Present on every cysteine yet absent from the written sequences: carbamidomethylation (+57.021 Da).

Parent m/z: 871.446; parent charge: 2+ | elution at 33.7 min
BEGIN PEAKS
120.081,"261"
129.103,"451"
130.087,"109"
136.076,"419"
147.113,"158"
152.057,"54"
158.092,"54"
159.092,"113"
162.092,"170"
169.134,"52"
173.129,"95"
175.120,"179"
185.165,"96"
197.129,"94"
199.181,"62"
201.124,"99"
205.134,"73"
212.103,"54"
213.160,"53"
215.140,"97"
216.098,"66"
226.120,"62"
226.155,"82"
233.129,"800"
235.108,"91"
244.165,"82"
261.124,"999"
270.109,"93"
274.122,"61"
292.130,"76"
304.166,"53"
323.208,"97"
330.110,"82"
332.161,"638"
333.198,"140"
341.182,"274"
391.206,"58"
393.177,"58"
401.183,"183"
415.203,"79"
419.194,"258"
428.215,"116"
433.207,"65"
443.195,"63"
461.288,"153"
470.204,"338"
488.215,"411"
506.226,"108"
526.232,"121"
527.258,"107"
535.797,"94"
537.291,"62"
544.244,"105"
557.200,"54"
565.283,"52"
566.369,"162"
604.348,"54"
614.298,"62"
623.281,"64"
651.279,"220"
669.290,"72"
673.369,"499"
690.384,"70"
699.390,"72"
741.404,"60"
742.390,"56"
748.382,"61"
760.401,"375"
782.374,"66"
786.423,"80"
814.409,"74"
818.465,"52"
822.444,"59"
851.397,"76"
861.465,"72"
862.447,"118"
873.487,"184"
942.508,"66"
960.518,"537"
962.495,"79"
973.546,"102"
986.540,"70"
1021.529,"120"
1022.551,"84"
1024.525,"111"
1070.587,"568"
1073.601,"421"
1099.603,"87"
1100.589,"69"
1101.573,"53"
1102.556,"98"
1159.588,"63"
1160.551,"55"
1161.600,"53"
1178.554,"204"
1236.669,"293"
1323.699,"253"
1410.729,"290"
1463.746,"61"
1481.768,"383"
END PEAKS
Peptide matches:
1. [Delta:H(2)C(2)]-YAASSYLSLSPDKWK (confidence 85%)
PTMs: an acetaldehyde adduct on the N-terminus
Theoretical neutral mass: 1740.8723 Da
Explained intensity: 61%
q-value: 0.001
Precursor neutral mass: 1740.877 Da
Order not fixed by the main ion series: Y1-A2, P11-D12, K13-W14
Annotated peaks:
| m/z | ion |
|---|---|
| 129.103 | y1-18 |
| 130.087 | y1-17 |
| 136.076 | immonium Y |
| 147.113 | y1 |
| 159.092 | immonium W |
| 162.092 | a1 |
| 173.129 | LS-28 internal |
| 201.124 | LS internal |
| 233.129 | a2 |
| 261.124 | b2 |
| 304.166 | a3 |
| 332.161 | b3 |
| 341.182 | PDK internal |
| 401.183 | b4-18 |
| 419.194 | b4 |
| 428.215 | SPDK internal |
| 461.288 | y3 |
| 488.215 | b5-18 |
| 506.226 | b5 |
| 651.279 | b6-18 |
| 669.290 | b6 |
| 673.369 | y5 |
| 742.390 | y6-18 |
| 760.401 | y6 |
| 782.374 | b7 |
| 851.397 | b8-18 |
| 862.447 | prec-18^2 |
| 873.487 | y7 |
| 942.508 | y8-18 |
| 960.518 | y8 |
| 1073.601 | y9 |
| 1236.669 | y10 |
| 1323.699 | y11 |
| 1410.729 | y12 |
| 1463.746 | y13-18 |
| 1481.768 | y13 |

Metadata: The analysed material came from Ursus arctos arctos. Sample details: material: blood plasma (EDTA); extract: 50K MWCO filter permeate. Digestion enzyme: trypsin. Mass spectrometer Q Exactive HF, fragmentation HCD.